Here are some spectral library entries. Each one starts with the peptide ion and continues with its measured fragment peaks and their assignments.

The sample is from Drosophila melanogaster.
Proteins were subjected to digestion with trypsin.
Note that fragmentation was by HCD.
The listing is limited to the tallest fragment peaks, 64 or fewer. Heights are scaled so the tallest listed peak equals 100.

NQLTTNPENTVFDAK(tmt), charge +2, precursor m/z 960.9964
110.072;3,
115.050;6,
120.081;5 "F immonium",
132.077;41,
173.150;3,
175.120;4,
184.072;4,
185.092;6,
197.129;3 "internal-LT-H2O",
198.088;6 "internal-TN-H2O",
199.108;4 "internal-PE-CO",
209.056;9,
212.103;5 "internal-NP",
215.114;5 "a2",
215.139;6 "internal-LT",
216.098;8 "internal-TN",
226.083;30 "b2-NH3",
227.103;11 "internal-PE",
230.171;39 "tag ion",
242.151;4 "internal-QL",
243.109;100 "b2",
269.125;4,
293.161;6,
295.104;5,
297.156;3,
299.135;4,
311.172;5,
321.156;4,
325.188;4,
339.167;9 "b3-NH3",
341.146;13 "internal-NPE",
356.194;34 "b3",
376.277;29 "y1",
412.220;5,
422.204;5,
423.188;3,
424.184;12,
439.231;5 "b4-H2O",
440.216;4 "b4-NH3",
442.194;8 "internal-TNPE",
447.314;73 "y2",
457.242;5 "b4",
473.330;10,
495.256;3,
505.242;4,
523.253;6,
540.281;4 "b5-H2O",
562.341;26 "y3",
637.295;3,
674.369;5,
709.410;55 "y4",
761.401;5,
808.479;22 "y5",
909.527;17 "y6",
1006.545;4 "y7-NH3",
1023.569;15 "y7",
1152.610;5 "y8",
1231.656;8 "y9-H2O",
1232.637;7 "y9-NH3",
1249.665;49 "y9",
1346.685;3 "y10-NH3",
1363.712;8 "y10",
1464.757;5 "y11",
1565.805;3 "y12"
Confidence: confident

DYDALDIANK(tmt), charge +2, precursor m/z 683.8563
106.108;3,
120.727;3,
136.076;33 "Y immonium",
138.590;3,
141.066;2,
146.060;3,
157.134;6 "internal-AL-CO",
159.077;8 "internal-DA-CO",
160.732;2,
175.119;2,
183.113;3,
185.129;5 "internal-AL",
187.072;13 "internal-DA",
188.071;3,
188.160;4,
191.081;2,
201.123;10 "internal-LD-CO",
205.097;5,
206.081;4,
211.964;3,
211.975;3,
211.977;3,
211.983;10,
211.988;5,
229.118;10 "internal-LD",
229.167;2,
230.170;50 "tag ion",
233.092;9,
234.076;2,
238.082;2,
248.181;2,
251.103;100 "a2",
255.134;3,
261.087;5 "b2-H2O",
272.161;2,
277.118;5,
279.098;41 "b2",
289.082;2,
300.155;11 "internal-DAL",
304.129;4,
305.113;3,
313.243;3,
319.165;5,
322.140;3,
348.119;2,
350.135;2 "internal-YDA",
358.479;2,
376.113;4 "b3-H2O",
376.276;16 "y1",
378.130;4,
394.124;34 "b3",
415.182;2 "internal-DALD",
420.140;3,
437.166;2 "a4",
462.187;3,
465.162;6 "b4",
473.292;5 "y2-NH3",
490.318;21 "y2",
544.328;2 "y3-NH3",
561.331;2,
561.356;34 "y3",
674.440;10 "y4",
789.466;8 "y5",
902.550;2 "y6"
Confidence: confident

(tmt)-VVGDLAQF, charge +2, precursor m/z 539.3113
120.081;19 "F immonium",
125.108;5,
136.076;5,
155.059;1,
156.057;1,
166.087;12 "y1",
168.113;3,
175.119;2,
180.113;1,
182.081;2,
183.077;2,
188.071;1,
198.079;6,
200.103;3 "internal-AQ",
207.186;2,
209.069;1,
216.089;3,
224.212;2,
227.080;3,
227.860;1,
230.171;13 "tag ion",
231.113;7,
243.166;3,
248.181;3,
250.192;2,
255.147;3,
276.135;13 "y2-H2O",
277.119;10 "y2-NH3",
301.244;6 "a1",
309.158;4,
315.110;2,
323.163;2,
329.239;13 "b1",
333.122;1,
337.225;2,
341.174;7,
342.177;10,
343.255;2,
357.120;2,
375.130;3,
376.276;2,
386.184;1,
400.314;1 "a2",
424.265;1,
424.293;1,
428.308;7 "b2",
439.198;2,
440.309;1,
457.209;32,
457.237;2,
485.330;3 "b3",
502.357;1,
521.367;2,
522.305;1,
528.373;3,
600.357;100 "b4",
685.447;6 "a5",
713.442;28 "b5",
756.484;2 "a6",
784.479;8 "b6"
Confidence: confident

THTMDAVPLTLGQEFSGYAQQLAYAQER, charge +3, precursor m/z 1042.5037
110.072;52 "H immonium",
120.081;78 "F immonium",
136.076;73 "Y immonium",
158.093;16 "y1-NH3",
175.119;74 "y1",
183.150;38 "internal-PL-CO",
186.088;23 "internal-GQ",
187.144;13 "internal-LT-CO",
195.088;19,
197.129;13 "internal-VP",
200.104;19 "internal-AQ",
201.124;15,
207.113;14 "internal-FS-CO",
211.144;29 "internal-PL",
215.139;20 "internal-LT",
222.088;16,
227.857;12,
230.170;34,
235.109;16 "internal-FS",
239.114;100 "b2",
240.099;14 "internal-QE-H2O",
241.082;15,
257.124;14 "internal-QQ",
258.109;20 "internal-QE",
287.135;12 "y2-NH3",
292.130;12 "internal-FSG",
294.182;45 "internal-PLT-H2O",
304.162;18 "y2",
312.193;30 "internal-PLT",
315.131;15 "internal-GQE",
322.152;13 "b3-H2O",
328.163;11 "internal-AQQ",
340.163;35 "b3",
376.276;21,
419.160;13 "internal-TMDA",
432.222;26 "y3",
503.258;61 "y4",
568.220;21 "b5-H2O",
586.232;23 "b5",
610.356;12 "internal-PLTLGQ",
629.273;19 "a6",
639.256;34 "b6-H2O",
657.268;64 "b6",
666.323;52 "y5",
728.341;22 "a7",
737.360;62 "y6",
738.325;25 "b7-H2O",
756.336;98 "b7",
850.446;43 "y7",
966.472;12 "b9",
978.504;30 "y8",
1049.512;11 "b10-H2O",
1106.563;33 "y9",
1177.599;42 "y10",
1241.557;15,
1340.644;12,
1341.668;12,
1397.682;20 "y12",
1398.689;28 "y12 isotope",
1484.722;19 "y13",
1485.718;30 "y13 isotope",
1631.797;13 "y14",
1632.784;20,
1761.832;11
Confidence: confident